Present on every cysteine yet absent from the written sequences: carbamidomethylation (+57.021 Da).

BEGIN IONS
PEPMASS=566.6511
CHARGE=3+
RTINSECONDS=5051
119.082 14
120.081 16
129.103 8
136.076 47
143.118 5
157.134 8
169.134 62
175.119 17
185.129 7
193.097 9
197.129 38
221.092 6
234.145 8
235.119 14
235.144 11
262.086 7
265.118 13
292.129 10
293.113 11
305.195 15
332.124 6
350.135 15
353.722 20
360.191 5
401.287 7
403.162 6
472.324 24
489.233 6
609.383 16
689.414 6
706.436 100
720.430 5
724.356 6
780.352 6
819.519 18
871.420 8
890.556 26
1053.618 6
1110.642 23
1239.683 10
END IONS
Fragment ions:
175.12	y(1) +R
401.29	y(3) +IL
472.32	y(4) +A
609.38	y(5) +H
305.20	y(5) 2+
706.44	y(6) +P
353.72	y(6) 2+
819.52	y(7) +L
890.56	y(8) +A
1053.62	y(9) +Y
1110.64	y(10) +G
1239.68	y(11) +E
197.13	b(2) +VP
689.41	y(6)-NH3
169.13	a(2)
157.13	internal AL-CO
185.13	internal AL
193.10	internal GY-CO
221.09	internal GY
235.12	internal PH
265.12	internal YE-CO
292.13	internal GYA
293.11	internal YE
332.12	internal YEG-H2O
350.14	internal YEG
360.19	internal PVY
489.23	internal PVYE
136.08	imm Y
Ranking: {"VPVYEGYALPHAILR": "secure"}
Modified residues: none; Formula: C81H124N20O20; Monoisotopic mass: 1696.9301 Da; Bond coverage: 11 of 14; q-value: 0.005; Precursor neutral mass: 1696.931 Da; Order not fixed by the main ion series: V1-P2, V3-Y4

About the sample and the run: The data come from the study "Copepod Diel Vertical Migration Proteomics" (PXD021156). Digestion protease: trypsin. Acquisition details: instrument Q Exactive, fragmentation HCD.